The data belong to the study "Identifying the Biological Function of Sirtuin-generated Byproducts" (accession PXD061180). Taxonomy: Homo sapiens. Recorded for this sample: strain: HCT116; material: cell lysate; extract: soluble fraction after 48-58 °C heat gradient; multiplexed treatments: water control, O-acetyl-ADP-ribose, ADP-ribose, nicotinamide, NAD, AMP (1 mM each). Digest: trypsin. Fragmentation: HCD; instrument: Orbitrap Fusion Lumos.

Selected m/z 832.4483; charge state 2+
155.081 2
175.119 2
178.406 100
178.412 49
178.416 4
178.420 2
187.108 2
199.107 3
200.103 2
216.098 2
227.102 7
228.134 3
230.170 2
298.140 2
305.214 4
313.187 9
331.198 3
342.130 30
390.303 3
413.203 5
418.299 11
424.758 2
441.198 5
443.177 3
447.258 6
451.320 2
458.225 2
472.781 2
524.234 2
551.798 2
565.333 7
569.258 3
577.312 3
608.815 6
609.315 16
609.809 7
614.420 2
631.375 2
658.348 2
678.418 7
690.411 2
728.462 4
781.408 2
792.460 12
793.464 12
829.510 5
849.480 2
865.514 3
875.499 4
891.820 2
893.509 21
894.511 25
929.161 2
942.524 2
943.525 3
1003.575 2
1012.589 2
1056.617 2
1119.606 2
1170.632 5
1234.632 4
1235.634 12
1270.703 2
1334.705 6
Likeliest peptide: [+304.2071]-IM[+15.9949]LNTPEDVQAL
Confidence: near certain
Competing matches: none found
Explained intensity: 25%
From protein: 26S proteasome non-ATPase regulatory subunit 11 (PSMD11, O00231)
Residues: 259-270
Peak labels: tag ion = 305.214, y3-18 = 313.187, y3 = 331.198, a1 = 390.303, b1 = 418.299, b2 = 565.333, b3-64 = 614.420, b3 = 678.418, b4-64 = 728.462, b4 = 792.460, b4 13C = 793.464, b5-64 = 829.510, a5 = 865.514, b5-18 = 875.499, b5 = 893.509, b7 = 1119.606, b8-64 = 1170.632, b8 = 1234.632